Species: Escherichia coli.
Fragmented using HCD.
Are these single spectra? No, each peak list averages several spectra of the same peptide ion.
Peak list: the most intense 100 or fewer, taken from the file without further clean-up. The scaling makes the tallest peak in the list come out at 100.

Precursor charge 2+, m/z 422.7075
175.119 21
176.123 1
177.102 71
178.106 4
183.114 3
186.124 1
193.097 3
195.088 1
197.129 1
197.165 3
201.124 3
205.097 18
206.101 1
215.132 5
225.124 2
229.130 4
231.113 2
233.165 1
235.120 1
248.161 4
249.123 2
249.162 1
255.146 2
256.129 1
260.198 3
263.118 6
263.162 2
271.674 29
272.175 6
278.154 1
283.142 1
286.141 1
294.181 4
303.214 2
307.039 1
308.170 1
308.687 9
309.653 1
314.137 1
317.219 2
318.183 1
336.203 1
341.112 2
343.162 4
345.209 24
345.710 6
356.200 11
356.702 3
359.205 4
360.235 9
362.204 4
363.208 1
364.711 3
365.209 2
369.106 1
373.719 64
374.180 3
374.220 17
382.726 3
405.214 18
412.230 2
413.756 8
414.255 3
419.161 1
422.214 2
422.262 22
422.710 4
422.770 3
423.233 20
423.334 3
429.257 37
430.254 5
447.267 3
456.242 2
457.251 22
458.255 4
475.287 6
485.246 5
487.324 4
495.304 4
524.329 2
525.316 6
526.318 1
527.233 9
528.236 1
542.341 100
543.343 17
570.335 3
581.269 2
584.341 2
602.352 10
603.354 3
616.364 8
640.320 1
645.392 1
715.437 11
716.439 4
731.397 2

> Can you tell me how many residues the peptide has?
7 amino acid residues.

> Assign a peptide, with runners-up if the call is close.
- GFLS[Phospho]GKR | confident

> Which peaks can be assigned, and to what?
y5-H3PO4 at 542.341, a2 at 177.102, p-H3PO4++ at 373.719, y4-H3PO4 at 429.257, y5-H3PO4++ at 271.674, y6-H3PO4++ at 345.209, y1 at 175.119, b2 at 205.097, p-H3PO4++ 13C at 374.220, y5-H3PO4 13C at 543.343, y4 at 527.233, y3 at 360.235, y6-H3PO4++ 13C at 345.710, y5-H3PO4++ 13C at 272.175, y4-H3PO4 13C at 430.254, y4-H3PO4++ at 215.132, p++ at 422.710, a2 13C at 178.106, y2 at 303.214, b2 13C at 206.101, y1 13C at 176.123, y4 13C at 528.236, y5 at 640.320, internal GK at 186.124, b3 at 318.183

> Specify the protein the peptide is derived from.
Enoyl-[acyl-carrier-protein] reductase [NADH] FabI (fabI, P0AEK4), residues 2 to 8.

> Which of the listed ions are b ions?
b2 and b3.

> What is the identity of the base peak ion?
m/z 542.341 is assigned as y5-H3PO4, that is, the last 5 residues (LSGKR), charge 1+ after loss of phosphoric acid.